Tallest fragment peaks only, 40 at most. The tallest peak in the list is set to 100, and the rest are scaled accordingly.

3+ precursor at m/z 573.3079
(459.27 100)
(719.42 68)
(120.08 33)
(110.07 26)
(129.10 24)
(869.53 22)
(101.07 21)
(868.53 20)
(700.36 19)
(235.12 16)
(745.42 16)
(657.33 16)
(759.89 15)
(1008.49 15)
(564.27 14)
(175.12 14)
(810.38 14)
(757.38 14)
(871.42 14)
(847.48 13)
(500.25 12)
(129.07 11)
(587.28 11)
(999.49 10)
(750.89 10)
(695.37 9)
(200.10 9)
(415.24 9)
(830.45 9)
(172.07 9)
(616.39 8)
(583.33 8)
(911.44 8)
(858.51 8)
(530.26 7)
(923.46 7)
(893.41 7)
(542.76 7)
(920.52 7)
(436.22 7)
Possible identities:
  GASKGEGLGNQFLGNIR	99%
Molecular formula: C73H120N24O24
Calculated monoisotopic mass: 1716.8907 Da
Precursor error: +6.5 ppm
Explained intensity: 56%
Cleavages seen: 9 of 16
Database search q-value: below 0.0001
Source protein: Ribosome-binding ATPase YchF (ychF, F0RCS1)
Location: 77-93
Taxon: Cellulophaga lytica
Neutral mass: 1716.902 Da
Order not shown by the fragments: G1-A2, S3-E6, F12-L13, G14-I16
Fragment assignments:
a2 101.07
imm. F 120.08
b2 129.07
int(GN) 172.07
y1 175.12
b10^2 436.22
y4 459.27
b11^2 500.25
b6 530.26
b7 587.28
b8 700.36
y6 719.42
b9 757.38
y7-17 830.45
y7 847.48
b10 871.42
b11 999.49

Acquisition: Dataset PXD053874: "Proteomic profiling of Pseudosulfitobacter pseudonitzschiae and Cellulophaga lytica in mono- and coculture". Organisms in this study: Cellulophaga lytica and Pseudosulfitobacter pseudonitzschiae. Experimental condition: material: cells from agar colonies; medium: RMAR agar (1.2% agar). Proteins were subjected to digestion with trypsin. Instrument used: Orbitrap Exploris 480. Fragmentation used: HCD.